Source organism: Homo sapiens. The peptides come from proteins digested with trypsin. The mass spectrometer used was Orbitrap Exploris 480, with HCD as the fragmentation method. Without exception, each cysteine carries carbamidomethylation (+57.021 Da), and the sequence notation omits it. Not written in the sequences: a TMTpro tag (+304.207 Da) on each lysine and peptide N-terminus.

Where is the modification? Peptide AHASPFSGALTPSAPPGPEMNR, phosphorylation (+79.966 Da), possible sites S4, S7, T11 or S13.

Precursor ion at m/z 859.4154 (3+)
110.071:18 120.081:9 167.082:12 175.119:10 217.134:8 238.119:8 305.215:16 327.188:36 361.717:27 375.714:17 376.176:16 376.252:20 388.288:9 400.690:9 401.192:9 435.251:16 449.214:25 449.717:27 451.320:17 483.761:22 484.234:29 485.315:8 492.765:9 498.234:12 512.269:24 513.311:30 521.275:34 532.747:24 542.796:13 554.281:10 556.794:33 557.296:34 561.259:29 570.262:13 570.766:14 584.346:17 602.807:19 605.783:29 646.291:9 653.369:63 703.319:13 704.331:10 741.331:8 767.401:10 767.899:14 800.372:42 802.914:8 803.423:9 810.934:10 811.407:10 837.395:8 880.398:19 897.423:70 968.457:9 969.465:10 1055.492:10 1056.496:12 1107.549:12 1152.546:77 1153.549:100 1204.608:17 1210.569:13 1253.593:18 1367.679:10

Looking at b4^2 at 376.176 and b6^2 at 498.234, the match is with S4, not with S7. Supporting ion data: b4^2 at 376.176, b9^2 at 605.783 and y12 at 1253.593. Fit: S4, not T11. Fits S4, not S13: b9^2 at 605.783, y11 at 1152.546 and y12 at 1253.593. Localized to S4: AHAS(+79.97)PFSGALTPSAPPGPEMNR.

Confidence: secure
Interpreted peaks:
| m/z | ion |
|---|---|
| 110.071 | H immonium |
| 120.081 | F immonium |
| 175.119 | y1 |
| 305.215 | cleaved tag |
| 327.188 | b4-H3PO4^2 |
| 375.714 | b5-H3PO4^2 |
| 376.176 | b4^2 |
| 376.252 | b1 |
| 400.690 | y7^2 |
| 449.214 | y8^2 |
| 449.717 | y8^2 13C |
| 485.315 | a2 |
| 492.765 | b7-H3PO4^2 |
| 498.234 | b6^2 |
| 513.311 | b2 |
| 521.275 | b8-H3PO4^2 |
| 532.747 | b7-H2O^2 |
| 556.794 | b9-H3PO4^2 |
| 557.296 | b9-H3PO4^2 13C |
| 561.259 | b8-H2O^2 |
| 570.262 | b8^2 |
| 570.766 | b8^2 13C |
| 584.346 | b3 |
| 605.783 | b9^2 |
| 646.291 | y5 |
| 653.369 | b4-H3PO4 |
| 703.319 | y6 |
| 800.372 | y7 |
| 880.398 | y8-NH3 |
| 897.423 | y8 |
| 968.457 | y9 |
| 969.465 | y9 13C |
| 1055.492 | y10 |
| 1056.496 | y10 13C |
| 1152.546 | y11 |
| 1153.549 | y11 13C |
| 1253.593 | y12 |